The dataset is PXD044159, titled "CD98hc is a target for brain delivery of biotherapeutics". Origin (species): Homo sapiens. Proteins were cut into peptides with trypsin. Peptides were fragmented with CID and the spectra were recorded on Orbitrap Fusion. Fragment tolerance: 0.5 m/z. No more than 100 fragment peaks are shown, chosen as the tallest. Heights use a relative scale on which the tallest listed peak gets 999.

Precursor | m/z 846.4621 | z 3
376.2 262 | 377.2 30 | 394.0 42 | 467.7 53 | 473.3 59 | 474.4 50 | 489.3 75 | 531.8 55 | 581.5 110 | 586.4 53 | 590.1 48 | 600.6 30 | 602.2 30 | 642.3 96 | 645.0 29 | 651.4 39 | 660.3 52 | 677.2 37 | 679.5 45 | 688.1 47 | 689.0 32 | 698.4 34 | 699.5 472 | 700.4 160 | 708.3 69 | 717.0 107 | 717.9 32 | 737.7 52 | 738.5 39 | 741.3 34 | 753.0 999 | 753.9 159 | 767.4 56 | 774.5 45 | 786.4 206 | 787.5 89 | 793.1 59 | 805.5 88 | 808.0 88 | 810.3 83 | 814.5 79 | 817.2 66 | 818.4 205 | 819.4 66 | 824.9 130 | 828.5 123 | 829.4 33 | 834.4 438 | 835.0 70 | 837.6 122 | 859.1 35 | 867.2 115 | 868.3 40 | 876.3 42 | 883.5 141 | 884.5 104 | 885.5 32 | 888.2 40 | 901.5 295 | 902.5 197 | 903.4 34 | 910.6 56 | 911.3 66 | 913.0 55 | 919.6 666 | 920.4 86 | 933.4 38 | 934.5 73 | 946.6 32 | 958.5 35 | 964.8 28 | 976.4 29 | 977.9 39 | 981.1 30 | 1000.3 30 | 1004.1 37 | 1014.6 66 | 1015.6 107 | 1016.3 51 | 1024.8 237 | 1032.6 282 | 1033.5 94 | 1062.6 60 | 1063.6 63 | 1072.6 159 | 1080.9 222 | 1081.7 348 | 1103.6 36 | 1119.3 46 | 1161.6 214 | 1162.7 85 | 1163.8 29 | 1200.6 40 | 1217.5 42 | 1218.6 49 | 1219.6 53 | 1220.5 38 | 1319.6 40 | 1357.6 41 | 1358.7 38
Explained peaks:
  376.2 y1
  489.3 y2
  699.5 y4
  786.4 y5
  901.5 y6
  1032.6 y7
  1103.6 y8
  642.3 b4
  805.5 b5
  934.5 b6
  1062.6 b7
  1161.6 b8
  581.5 b8^2
  1218.6 b9
  1319.6 b10
  753.0 b12^2
  818.4 b13^2
  919.6 b15^2
  1024.8 b17^2
  1080.9 b18^2
  883.5 y6-18
  1014.6 y7-18
  1015.6 b17-18^2 or y7-17
  377.2 y1 13C
  700.4 y4 13C
  787.5 y5 13C
  902.5 y6 13C
  1033.5 y7 13C
  1162.7 b8 13C
Top candidate: (tmt)-AIDIYEQVGTNAMDSPLLK(tmt) selected as M+1
Est. probability: 90%
PTMs: a TMT 6/10/11-plex tag on the N-terminus and a TMT 6/10/11-plex tag on K19 | Matched intensity: 55% | Bond coverage: 14 of 18 | From protein: Alpha-soluble NSF attachment protein (NAPA, P54920) | Protein positions: 181-199